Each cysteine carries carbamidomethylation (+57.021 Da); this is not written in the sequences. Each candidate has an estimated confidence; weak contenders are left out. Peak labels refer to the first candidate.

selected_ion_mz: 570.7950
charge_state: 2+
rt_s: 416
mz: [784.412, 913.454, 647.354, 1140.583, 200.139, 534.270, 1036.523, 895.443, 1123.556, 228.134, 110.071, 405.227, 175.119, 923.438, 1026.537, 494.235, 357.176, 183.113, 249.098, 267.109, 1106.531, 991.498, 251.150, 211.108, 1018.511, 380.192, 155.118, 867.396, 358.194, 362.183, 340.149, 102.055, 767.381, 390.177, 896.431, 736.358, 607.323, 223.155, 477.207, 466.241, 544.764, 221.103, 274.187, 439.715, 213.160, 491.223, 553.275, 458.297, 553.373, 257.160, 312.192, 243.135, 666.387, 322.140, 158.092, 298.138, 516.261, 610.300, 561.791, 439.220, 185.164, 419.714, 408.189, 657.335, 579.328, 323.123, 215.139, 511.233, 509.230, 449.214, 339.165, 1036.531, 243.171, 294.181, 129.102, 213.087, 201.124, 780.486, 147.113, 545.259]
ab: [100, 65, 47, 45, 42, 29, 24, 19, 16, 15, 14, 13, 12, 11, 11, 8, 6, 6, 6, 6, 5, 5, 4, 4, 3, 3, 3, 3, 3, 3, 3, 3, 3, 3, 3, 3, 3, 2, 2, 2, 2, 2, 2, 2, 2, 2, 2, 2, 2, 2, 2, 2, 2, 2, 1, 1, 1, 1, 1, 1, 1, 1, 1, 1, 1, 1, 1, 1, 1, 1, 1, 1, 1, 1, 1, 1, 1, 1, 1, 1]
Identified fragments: 175.12 [y1]; 274.19 [y2]; 405.23 [y3]; 534.27 [y4]; 647.35 [y5]; 784.41 [y6]; 913.45 [y7]; 1026.54 [y8]; 228.13 [b2]; 357.18 [b3]; 494.24 [b4]; 607.32 [b5]; 736.36 [b6]; 867.40 [b7]; 158.09 [y1-NH3]; 257.16 [y2-NH3]; 516.26 [y4-H2O]; 767.38 [y6-NH3]; 895.44 [y7-H2O]; 896.43 [y7-NH3]; 211.11 [b2-NH3]; 339.17 [b3-H2O]; 340.15 [b3-NH3]; 477.21 [b4-NH3]; 200.14 [a2]; 466.24 [a4]; 579.33 [a5]; 561.79 [precursor-H2O++]; 1140.58 [precursor]; 215.14 [int(LE-CO)]; 223.16 [int(HL-CO)]; 243.14 [int(LE)]; 249.10 [int(EH-H2O)]; 251.15 [int(HL)]; 267.11 [int(EH)]; 362.18 [int(LEH-H2O)]; 380.19 [int(LEH)]; 511.23 [int(HLEM)]; 102.06 [immonium E]; 110.07 [immonium H]
Candidates, best first:
* NLEHLEMVR | 99%
Chemical formula: C48H81N15O15S
Calculated monoisotopic mass: 1139.5757 Da
Error: -0.2 ppm
Bond coverage: 8 of 8
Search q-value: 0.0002

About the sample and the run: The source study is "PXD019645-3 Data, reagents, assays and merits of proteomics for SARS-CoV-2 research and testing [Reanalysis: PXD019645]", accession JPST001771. Experimental condition: material: cells. Peptides were produced with trypsin as the protease. The measurements were made on Orbitrap Fusion Lumos.